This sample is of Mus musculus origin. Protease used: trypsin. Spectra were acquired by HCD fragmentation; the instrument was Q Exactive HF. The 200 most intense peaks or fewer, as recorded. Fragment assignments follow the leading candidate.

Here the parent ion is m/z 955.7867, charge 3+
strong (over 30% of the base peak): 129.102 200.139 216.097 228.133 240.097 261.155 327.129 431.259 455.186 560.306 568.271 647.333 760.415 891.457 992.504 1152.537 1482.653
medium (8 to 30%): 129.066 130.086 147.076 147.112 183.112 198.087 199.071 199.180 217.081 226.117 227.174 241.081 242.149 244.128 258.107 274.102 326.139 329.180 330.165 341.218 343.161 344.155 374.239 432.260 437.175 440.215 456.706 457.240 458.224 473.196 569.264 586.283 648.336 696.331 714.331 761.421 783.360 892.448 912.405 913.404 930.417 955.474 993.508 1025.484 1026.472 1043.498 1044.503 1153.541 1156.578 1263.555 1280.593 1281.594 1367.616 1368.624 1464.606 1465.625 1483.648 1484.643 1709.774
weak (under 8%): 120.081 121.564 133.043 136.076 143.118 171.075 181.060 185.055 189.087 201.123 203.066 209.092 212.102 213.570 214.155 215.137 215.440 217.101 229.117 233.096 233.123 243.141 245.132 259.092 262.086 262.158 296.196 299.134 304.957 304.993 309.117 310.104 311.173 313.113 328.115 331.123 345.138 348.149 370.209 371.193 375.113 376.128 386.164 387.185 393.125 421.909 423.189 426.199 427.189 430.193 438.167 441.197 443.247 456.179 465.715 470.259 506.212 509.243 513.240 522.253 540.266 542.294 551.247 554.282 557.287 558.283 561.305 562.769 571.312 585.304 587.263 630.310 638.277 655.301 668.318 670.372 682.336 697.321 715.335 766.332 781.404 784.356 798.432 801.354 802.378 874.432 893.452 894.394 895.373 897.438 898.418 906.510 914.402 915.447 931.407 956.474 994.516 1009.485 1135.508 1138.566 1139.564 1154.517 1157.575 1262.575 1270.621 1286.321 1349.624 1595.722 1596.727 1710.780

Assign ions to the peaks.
[(147.112, "y1 +K"), (261.155, "y2 +N"), (374.239, "y3 +I"), (431.259, "y4 +G"), (560.306, "y5 +E"), (647.333, "y6 +S"), (760.415, "y7 +L"), (891.457, "y8 +M"), (992.504, "y9 +T"), (1152.537, "y10 +C[Carbamidomethyl]"), (1280.593, "y11 +Q"), (1367.616, "y12 +S"), (1482.653, "y13 +D"), (1595.722, "y14 +I"), (1709.774, "y15 +N"), (258.107, "b2 +EQ"), (345.138, "b3 +S"), (473.196, "b4 +Q"), (586.283, "b5 +L"), (714.331, "b6 +Q"), (930.417, "b8 +SE"), (1043.498, "b9 +L"), (1156.578, "b10 +L"), (1270.621, "b11 +N"), (129.102, "y1-H2O"), (130.086, "y1-NH3"), (244.128, "y2-NH3"), (542.294, "y5-H2O"), (630.310, "y6-NH3"), (874.432, "y8-NH3"), (1135.508, "y10-NH3"), (1262.575, "y11-H2O"), (1263.555, "y11-NH3"), (1349.624, "y12-H2O"), (1465.625, "y13-NH3"), (240.097, "b2-H2O"), (241.081, "b2-NH3"), (327.129, "b3-H2O"), (328.115, "b3-NH3"), (455.186, "b4-H2O"), (568.271, "b5-H2O"), (696.331, "b6-H2O"), (697.321, "b6-NH3"), (783.360, "b7-H2O"), (912.405, "b8-H2O"), (1025.484, "b9-H2O"), (1026.472, "b9-NH3"), (1138.566, "b10-H2O"), (558.283, "a5"), (183.112, "LS-H2O internal"), (185.055, "DS-H2O internal"), (189.087, "SE-CO internal"), (198.087, "QS-H2O internal"), (199.071, "SE-H2O internal"), (199.180, "LL-CO internal"), (200.139, "LN-CO internal"), (201.123, "LS internal"), (203.066, "DS internal"), (214.155, "QL-CO internal"), (216.097, "QS internal"), (217.081, "SE internal"), (227.174, "LL internal"), (228.133, "LN internal"), (229.117, "ID internal"), (233.096, "TM internal"), (242.149, "QL internal"), (245.132, "ML internal"), (262.086, "C[Carbamidomethyl]T internal"), (274.102, "SEG internal"), (311.173, "SQL-H2O internal"), (313.113, "DSQ-H2O internal"), (329.180, "SQL internal"), (330.165, "SEL internal"), (331.123, "DSQ internal"), (341.218, "LLN internal"), (343.161, "NID internal"), (344.155, "QSQ internal"), (370.209, "QLQ internal"), (375.113, "C[Carbamidomethyl]TM-H2O internal"), (376.128, "SQC[Carbamidomethyl] internal"), (387.185, "LSEG internal"), (393.125, "C[Carbamidomethyl]TM internal"), (430.193, "NIDS internal"), (443.247, "SELL internal"), (457.240, "QSQL internal"), (458.224, "LQSE internal"), (470.259, "ELLN internal"), (133.043, "imm C(cam)"), (217.101, "QS internal isotope"), (262.158, "y2 isotope"), (432.260, "y4 isotope"), (561.305, "y5 isotope"), (648.336, "y6 isotope"), (715.335, "b6 isotope"), (761.421, "y7 isotope"), (913.404, "b8-H2O isotope"), (914.402, "b8-H2O 2nd isotope"), (993.508, "y9 isotope"), (994.516, "y9 2nd isotope"), (1044.503, "b9 isotope"), (1139.564, "b10-H2O isotope"), (1153.541, "y10 isotope"), (1157.575, "b10 isotope"), (1281.594, "y11 isotope"), (1368.624, "y12 isotope"), (1483.648, "y13 isotope"), (1484.643, "y13 2nd isotope"), (1596.727, "y14 isotope"), (1710.780, "y15 isotope")]

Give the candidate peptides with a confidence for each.
EQSQLQSELLNIDSQC[Carbamidomethyl]TMLSEGINK
Chance of being right: 0.99

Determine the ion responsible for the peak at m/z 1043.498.
The ion b9 accounts for m/z 1043.498: the first 9 residues (EQSQLQSEL), charge 1+.

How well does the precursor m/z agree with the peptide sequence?
-5.2 ppm, based on a calculated m/z of 955.7917.

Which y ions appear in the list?
y1, y2, y3, y4, y5, y6, y7, y8, y9, y10, y11, y12, y13, y14 and y15.

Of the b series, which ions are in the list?
b2, b3, b4, b5, b6, b8, b9, b10 and b11.